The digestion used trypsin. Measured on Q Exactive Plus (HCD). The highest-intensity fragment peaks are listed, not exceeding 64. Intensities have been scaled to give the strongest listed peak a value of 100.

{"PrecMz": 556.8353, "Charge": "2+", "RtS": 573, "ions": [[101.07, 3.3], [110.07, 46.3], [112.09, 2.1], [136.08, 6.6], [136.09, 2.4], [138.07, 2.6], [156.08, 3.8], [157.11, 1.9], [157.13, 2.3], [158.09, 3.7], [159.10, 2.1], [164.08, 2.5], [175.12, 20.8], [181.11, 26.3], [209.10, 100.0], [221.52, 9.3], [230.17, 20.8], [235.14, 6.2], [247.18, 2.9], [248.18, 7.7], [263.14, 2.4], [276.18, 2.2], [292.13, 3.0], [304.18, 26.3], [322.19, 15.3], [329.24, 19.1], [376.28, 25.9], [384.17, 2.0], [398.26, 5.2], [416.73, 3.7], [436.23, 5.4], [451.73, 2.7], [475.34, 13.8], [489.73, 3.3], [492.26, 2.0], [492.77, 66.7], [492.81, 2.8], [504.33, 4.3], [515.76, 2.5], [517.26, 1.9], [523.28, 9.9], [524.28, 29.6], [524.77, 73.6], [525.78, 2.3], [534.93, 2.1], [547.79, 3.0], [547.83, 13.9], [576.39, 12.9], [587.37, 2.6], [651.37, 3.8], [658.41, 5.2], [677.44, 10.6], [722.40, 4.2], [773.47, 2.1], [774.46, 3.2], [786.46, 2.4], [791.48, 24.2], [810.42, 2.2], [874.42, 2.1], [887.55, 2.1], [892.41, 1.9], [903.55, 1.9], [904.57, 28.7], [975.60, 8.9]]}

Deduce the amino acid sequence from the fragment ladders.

Neutral precursor mass: 1111.656 Da, from m/z 556.8353 at charge 2+.

From the C-terminus, the y series, with water plus one proton (19.018) as its origin:
y1 376.28: +357.26 = K(+229.16)
y2 475.34: +99.06 = V
y3 576.39: +101.05 = T
y4 677.44: +101.05 = T
y5 791.48: +114.04 = N
y6 904.57: +113.09 = L/I
y7 975.60: +71.03 = A
Spacing between the final y ion and MH+: 137.06 = H

b ions, from the N-terminus, starting at a proton (1.007):
b2 209.10: +208.09 = a gap, perhaps A + H
b3 322.19: +113.09 = L/I
b4 436.23: +114.04 = N

matched_peptide = HAINTTVK(+229.16); calculated_mass = 1111.655 Da. The ladders do not distinguish L from I.

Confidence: 99%
Assigned peaks:
110.07	Imm-H
181.11	a2
209.10	b2
230.17	whole tag
304.18	b3-H2O
322.19	b3
376.28	y1
436.23	b4
475.34	y2
547.83	p-H2O++
576.39	y3
677.44	y4
773.47	y5-H2O
774.46	y5-NH3
791.48	y5
904.57	y6
975.60	y7